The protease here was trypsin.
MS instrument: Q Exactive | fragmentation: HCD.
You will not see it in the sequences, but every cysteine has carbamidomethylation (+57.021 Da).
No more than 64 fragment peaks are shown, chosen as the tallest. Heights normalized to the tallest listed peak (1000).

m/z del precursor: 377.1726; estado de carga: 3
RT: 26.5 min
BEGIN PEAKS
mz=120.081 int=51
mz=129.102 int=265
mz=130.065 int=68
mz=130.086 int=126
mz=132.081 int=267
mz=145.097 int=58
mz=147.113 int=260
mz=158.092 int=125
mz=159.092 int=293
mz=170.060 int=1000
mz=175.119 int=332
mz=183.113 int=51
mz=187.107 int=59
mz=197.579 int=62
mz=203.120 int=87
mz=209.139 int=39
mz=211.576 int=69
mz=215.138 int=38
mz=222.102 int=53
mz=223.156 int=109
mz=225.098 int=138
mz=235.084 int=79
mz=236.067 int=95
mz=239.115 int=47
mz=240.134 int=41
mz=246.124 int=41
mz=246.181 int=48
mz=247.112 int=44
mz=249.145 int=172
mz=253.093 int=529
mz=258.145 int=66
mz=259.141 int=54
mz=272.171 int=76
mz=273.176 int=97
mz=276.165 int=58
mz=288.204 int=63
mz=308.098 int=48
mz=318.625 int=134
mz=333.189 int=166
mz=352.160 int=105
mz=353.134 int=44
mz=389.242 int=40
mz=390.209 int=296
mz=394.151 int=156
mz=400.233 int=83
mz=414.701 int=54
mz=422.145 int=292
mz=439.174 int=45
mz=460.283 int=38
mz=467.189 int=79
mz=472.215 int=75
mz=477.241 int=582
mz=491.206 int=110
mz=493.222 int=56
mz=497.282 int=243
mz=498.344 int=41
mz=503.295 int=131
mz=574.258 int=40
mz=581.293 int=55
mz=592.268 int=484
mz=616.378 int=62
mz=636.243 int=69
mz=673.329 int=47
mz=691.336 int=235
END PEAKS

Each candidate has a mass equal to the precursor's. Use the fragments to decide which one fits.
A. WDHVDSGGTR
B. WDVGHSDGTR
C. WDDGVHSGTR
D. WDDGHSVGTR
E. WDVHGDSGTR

Candidate A. Matching b and y ions: 10 for A, 5 for B, 5 for C, 5 for D and 6 for E.

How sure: confident, 99%
Marked peaks: y1 = 175.119, y2 = 276.165, y3 = 333.189, y4 = 390.209, y5 = 477.241, y6 = 592.268, y7 = 691.336, y8 2+ = 414.701, y9 2+ = 472.215, b3 = 439.174, y1-NH3 = 158.092, y2-NH3 = 259.141, y6-H2O = 574.258, y7-H2O = 673.329, DHV internal = 352.160, DHVD internal = 467.189, immonium W = 159.092